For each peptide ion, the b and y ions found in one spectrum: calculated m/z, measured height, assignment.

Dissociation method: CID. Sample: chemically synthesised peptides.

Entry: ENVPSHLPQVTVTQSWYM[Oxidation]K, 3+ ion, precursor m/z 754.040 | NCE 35
- 244.093:49 b2
- 294.148:78 y2
- 343.161:72 b3
- 389.198:27 b7²⁺
- 429.694:26 y6²⁺
- 457.212:304 y3
- 480.218:180 y7²⁺
- 501.754:114 b9²⁺
- 527.246:24 b5
- 529.752:45 y8²⁺
- 551.288:258 b10²⁺
- 580.276:246 y9²⁺
- 601.812:305 b11²⁺
- 629.810:38 y10²⁺
- 643.291:536 y4
- 651.346:384 b12²⁺
- 664.305:60 b6
- 701.870:407 b13²⁺
- 730.323:563 y5
- 742.366:721 y12²⁺
- 765.899:84 b14²⁺
- 777.389:52 b7
- 798.908:88 y13²⁺
- 809.415:392 b15²⁺
- 858.381:332 y6
- 867.438:28 y14²⁺
- 874.442:66 b8
- 902.455:206 b16²⁺
- 959.429:999 y7
- 959.480:999 y16²⁺
- 983.987:134 b17²⁺
- 1002.500:69 b9
- 1057.504:334 b18²⁺
- 1058.498:411 y8
- 1066.036:11 y18²⁺
- 1101.569:68 b10
- 1159.545:135 y9
- 1301.685:32 b12

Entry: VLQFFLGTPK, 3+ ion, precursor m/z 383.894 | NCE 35
- 147.113:18 y1
- 173.110:21 y3²⁺
- 201.621:31 y4²⁺
- 213.160:220 b2
- 244.166:100 y2
- 258.163:108 y5²⁺
- 331.697:43 y6²⁺
- 341.218:135 b3
- 345.213:23 y3
- 402.235:520 y4
- 405.231:1 y7²⁺
- 469.261:27 y8²⁺
- 488.287:854 b4
- 515.319:289 y5
- 525.803:30 y9²⁺
- 635.355:999 b5
- 748.439:35 b6

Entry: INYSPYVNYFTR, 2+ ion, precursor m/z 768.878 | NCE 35
- 228.134:52 b2
- 276.167:14 y2
- 391.198:102 b3
- 400.208:1 y6²⁺
- 423.235:54 y3
- 478.230:163 b4
- 481.740:1 y7²⁺
- 530.267:146 y8²⁺
- 573.783:43 y9²⁺
- 575.282:9 b5
- 586.298:75 y4
- 700.341:181 y5
- 712.336:16 y11²⁺
- 738.346:23 b6
- 799.410:65 y6
- 837.414:54 b7
- 951.457:12 b8
- 962.473:44 y7
- 1059.526:999 y8
- 1114.520:23 b9
- 1146.558:339 y9
- 1261.589:12 b10
- 1309.621:190 y10
- 1362.636:9 b11
- 1423.664:5 y11

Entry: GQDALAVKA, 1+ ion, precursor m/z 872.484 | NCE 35
- 301.114:30 b3
- 317.218:61 y3
- 372.151:87 b4
- 388.255:154 y4
- 485.235:92 b5
- 501.340:85 y5
- 556.273:473 b6
- 572.377:361 y6
- 655.341:999 b7
- 687.404:113 y7
- 783.436:294 b8
- 815.462:11 y8

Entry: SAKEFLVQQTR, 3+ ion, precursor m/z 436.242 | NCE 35
- 144.089:1 b3²⁺
- 159.076:16 b2
- 175.119:35 y1
- 202.616:12 y3²⁺
- 266.646:166 y4²⁺
- 276.167:107 y2
- 282.145:2 b5²⁺
- 287.171:35 b3
- 316.180:312 y5²⁺
- 338.687:144 b6²⁺
- 372.722:34 y6²⁺
- 388.221:593 b7²⁺
- 404.225:376 y3
- 416.214:10 b4
- 446.256:5 y7²⁺
- 452.250:225 b8²⁺
- 510.777:9 y8²⁺
- 516.280:93 b9²⁺
- 532.284:999 y4
- 563.282:55 b5
- 566.803:40 b10²⁺
- 574.825:140 y9²⁺
- 610.343:12 y10²⁺
- 631.352:159 y5
- 676.366:631 b6
- 744.436:3 y6
- 775.435:172 b7
- 891.505:1 y7
- 903.493:13 b8

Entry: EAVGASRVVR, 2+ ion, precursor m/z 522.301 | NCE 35
- 175.119:277 y1
- 201.087:112 b2
- 274.187:39 y2
- 300.155:27 b3
- 308.698:15 y5²⁺
- 336.177:3 b7²⁺
- 344.217:16 y6²⁺
- 357.177:9 b4
- 372.727:162 y7²⁺
- 373.256:162 y3
- 385.711:5 b8²⁺
- 422.262:112 y8²⁺
- 428.214:13 b5
- 435.246:7 b9²⁺
- 457.780:999 y9²⁺
- 515.246:8 b6
- 529.357:8 y4
- 616.389:22 y5
- 671.347:73 b7
- 687.426:16 y6
- 744.448:69 y7
- 770.416:53 b8
- 843.516:15 y8
- 869.484:429 b9
- 914.553:2 y9

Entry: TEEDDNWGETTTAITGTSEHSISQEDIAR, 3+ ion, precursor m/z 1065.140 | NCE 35
- 359.240:9 y3
- 360.140:7 b3
- 466.246:2 y8²⁺
- 474.267:17 y4
- 475.167:19 b4
- 578.291:18 y10²⁺
- 590.194:32 b5
- 603.310:12 y5
- 686.329:40 y12²⁺
- 704.237:20 b6
- 731.368:15 y6
- 736.852:13 y13²⁺
- 765.363:68 y14²⁺
- 815.887:205 y15²⁺
- 818.400:55 y7
- 872.429:110 y16²⁺
- 890.316:73 b7
- 907.948:67 y17²⁺
- 931.484:53 y8
- 947.338:8 b8
- 958.471:100 y18²⁺
- 1008.995:123 y19²⁺
- 1018.516:37 y9
- 1076.380:13 b9
- 1088.451:2 b20²⁺
- 1124.040:145 y21²⁺
- 1152.551:999 y22²⁺
- 1155.575:23 y10
- 1177.428:7 b10
- 1232.025:1 b23²⁺
- 1245.591:290 y23²⁺
- 1278.476:5 b11
- 1284.618:12 y11
- 1296.054:1 b24²⁺
- 1302.612:164 y24²⁺
- 1360.576:82 b25²⁺
- 1371.650:16 y12
- 1379.523:6 b12
- 1418.089:166 b26²⁺
- 1450.560:9 b13
- 1474.631:3 b27²⁺
- 1482.161:152 y27²⁺
- 1529.719:18 y14
- 1546.682:21 y28²⁺
- 1563.645:25 b14
- 1630.767:18 y15
- 1664.692:2 b15
- 1721.714:3 b16
- 1743.851:2 y16
- 1822.761:3 b17

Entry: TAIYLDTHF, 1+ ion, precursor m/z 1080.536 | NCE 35
- 303.145:24 y2
- 404.193:218 y3
- 449.239:99 b4
- 519.220:193 y4
- 562.324:43 b5
- 632.304:121 y5
- 677.350:104 b6
- 778.398:203 b7
- 795.367:541 y6
- 908.451:219 y7
- 915.457:999 b8